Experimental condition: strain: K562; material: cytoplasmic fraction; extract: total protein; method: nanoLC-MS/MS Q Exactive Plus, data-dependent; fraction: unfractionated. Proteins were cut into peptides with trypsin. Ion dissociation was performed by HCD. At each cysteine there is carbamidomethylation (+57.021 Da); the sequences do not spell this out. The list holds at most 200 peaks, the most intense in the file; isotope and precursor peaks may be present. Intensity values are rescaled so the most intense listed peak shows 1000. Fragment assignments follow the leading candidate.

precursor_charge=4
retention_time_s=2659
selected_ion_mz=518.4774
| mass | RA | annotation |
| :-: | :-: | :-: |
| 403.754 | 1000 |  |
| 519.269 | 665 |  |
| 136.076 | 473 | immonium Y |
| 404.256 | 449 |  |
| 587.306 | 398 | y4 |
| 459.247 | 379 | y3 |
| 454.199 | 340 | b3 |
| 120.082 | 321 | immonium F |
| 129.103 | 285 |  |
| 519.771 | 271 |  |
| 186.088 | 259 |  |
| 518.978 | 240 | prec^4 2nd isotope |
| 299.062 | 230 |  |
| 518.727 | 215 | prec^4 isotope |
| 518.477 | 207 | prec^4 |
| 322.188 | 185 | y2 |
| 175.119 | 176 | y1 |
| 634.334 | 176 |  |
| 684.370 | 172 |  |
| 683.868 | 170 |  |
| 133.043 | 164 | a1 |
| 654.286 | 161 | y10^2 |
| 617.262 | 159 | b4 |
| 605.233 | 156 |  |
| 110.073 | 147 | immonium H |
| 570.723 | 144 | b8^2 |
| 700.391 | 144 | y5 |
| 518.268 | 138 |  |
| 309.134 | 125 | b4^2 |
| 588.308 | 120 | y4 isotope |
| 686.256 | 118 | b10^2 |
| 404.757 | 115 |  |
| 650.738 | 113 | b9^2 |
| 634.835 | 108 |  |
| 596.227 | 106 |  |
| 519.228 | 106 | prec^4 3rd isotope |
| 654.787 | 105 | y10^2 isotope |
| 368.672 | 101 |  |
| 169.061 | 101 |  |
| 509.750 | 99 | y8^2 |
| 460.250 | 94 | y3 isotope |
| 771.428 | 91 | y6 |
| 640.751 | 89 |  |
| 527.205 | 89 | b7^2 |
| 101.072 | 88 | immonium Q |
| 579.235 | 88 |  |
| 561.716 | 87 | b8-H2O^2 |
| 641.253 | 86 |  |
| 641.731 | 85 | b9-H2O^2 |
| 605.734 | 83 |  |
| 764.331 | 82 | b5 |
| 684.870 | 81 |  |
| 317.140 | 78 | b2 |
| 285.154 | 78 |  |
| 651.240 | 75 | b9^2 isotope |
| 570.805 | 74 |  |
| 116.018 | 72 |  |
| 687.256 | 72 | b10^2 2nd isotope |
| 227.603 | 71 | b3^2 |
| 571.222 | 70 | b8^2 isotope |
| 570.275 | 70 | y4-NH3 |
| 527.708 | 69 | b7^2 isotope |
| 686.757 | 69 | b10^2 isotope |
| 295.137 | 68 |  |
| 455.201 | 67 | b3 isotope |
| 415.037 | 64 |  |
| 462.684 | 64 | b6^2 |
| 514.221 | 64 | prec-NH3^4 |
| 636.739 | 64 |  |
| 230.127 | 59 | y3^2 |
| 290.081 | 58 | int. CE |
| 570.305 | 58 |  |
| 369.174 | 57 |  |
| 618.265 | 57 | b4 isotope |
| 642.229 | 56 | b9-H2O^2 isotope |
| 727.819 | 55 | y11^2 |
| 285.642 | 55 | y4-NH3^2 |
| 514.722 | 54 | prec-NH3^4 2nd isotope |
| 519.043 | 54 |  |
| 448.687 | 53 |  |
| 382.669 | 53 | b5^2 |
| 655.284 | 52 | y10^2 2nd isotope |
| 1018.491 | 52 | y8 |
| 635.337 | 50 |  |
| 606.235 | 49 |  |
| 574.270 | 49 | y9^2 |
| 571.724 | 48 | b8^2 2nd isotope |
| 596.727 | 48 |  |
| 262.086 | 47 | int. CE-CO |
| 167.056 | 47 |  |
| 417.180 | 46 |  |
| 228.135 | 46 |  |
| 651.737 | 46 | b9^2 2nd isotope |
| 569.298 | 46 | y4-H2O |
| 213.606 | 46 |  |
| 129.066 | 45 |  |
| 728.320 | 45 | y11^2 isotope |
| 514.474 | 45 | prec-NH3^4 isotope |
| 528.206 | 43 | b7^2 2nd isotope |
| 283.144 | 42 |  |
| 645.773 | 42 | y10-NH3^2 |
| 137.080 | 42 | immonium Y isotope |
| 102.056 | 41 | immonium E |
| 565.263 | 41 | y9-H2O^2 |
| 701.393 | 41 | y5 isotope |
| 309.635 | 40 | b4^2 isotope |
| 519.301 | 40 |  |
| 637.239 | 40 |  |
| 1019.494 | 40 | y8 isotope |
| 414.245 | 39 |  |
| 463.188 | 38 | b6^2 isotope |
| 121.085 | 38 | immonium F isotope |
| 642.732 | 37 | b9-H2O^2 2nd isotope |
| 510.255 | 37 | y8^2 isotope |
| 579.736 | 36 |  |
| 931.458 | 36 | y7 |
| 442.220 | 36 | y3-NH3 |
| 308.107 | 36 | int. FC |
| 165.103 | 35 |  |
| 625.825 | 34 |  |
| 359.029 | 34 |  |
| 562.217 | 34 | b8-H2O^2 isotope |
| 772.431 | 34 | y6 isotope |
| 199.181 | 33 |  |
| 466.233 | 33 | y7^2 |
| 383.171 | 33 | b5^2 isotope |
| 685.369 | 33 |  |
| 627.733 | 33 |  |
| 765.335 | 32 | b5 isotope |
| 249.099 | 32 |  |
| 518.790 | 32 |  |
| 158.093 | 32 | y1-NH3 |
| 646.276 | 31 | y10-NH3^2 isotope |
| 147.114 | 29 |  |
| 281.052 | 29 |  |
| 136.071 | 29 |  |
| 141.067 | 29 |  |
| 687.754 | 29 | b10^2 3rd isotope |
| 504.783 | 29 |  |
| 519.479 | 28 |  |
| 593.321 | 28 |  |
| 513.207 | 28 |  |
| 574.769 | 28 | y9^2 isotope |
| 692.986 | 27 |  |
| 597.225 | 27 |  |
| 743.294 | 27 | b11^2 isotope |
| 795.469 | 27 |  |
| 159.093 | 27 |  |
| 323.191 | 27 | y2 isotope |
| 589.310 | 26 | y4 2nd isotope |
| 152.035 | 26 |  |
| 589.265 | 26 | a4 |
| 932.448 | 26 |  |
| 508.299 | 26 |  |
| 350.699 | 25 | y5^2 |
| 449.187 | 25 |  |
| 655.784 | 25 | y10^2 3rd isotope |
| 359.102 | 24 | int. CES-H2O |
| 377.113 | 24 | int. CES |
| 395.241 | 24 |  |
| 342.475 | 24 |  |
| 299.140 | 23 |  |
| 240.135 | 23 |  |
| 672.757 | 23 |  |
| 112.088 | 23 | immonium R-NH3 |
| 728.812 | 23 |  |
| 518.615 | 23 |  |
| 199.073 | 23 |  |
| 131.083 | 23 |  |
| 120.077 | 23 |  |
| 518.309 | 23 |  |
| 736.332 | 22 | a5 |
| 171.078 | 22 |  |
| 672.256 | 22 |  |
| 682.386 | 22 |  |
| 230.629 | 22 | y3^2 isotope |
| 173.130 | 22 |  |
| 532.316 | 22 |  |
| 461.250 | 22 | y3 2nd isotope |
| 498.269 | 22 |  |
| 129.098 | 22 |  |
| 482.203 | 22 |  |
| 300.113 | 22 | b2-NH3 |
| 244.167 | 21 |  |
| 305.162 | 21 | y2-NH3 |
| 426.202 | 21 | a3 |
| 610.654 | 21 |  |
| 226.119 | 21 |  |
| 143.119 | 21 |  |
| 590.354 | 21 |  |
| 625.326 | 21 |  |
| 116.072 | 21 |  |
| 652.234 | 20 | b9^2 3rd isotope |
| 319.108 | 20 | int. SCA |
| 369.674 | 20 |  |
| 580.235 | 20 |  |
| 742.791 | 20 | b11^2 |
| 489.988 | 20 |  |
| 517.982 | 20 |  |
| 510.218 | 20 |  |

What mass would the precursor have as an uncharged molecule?
Subtract 1.00728 from the m/z and multiply the result by 4: 2069.880 Da.

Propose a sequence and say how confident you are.
* CRHYFCESCALQHFR (very strong)

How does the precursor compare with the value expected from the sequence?
Error +1.6 ppm vs. calculated m/z 518.4765.

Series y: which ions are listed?
y1, y2, y3, y4, y5, y6, y7, y8, y9, y10 and y11.

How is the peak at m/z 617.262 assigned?
The signal at m/z 617.262 corresponds to b4, namely the first 4 residues (CRHY), charge 1+.

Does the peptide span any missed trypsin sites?
Cleavage did not occur after R2; the total is 1.